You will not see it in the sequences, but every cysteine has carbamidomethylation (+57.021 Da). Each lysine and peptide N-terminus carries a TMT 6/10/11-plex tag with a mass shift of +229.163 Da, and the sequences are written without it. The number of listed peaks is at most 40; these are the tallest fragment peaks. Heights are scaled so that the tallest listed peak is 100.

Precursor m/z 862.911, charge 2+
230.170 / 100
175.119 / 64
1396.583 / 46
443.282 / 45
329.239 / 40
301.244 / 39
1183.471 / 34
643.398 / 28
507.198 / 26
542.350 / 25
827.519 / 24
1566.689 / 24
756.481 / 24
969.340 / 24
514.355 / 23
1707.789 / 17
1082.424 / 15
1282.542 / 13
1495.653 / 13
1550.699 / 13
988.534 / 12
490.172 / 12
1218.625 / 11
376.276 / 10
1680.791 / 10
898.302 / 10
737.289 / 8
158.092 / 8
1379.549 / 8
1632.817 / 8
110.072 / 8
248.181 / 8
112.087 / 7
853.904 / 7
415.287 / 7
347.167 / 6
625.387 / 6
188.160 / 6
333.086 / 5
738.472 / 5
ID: no peptide assigned

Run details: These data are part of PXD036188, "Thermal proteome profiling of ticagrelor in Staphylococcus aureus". Derived from Staphylococcus aureus. Conditions of this sample: tmt mix: ticagrelor doses and temperatures (2D thermal proteome profiling). Proteins were cut into peptides with trypsin. Run on Q Exactive.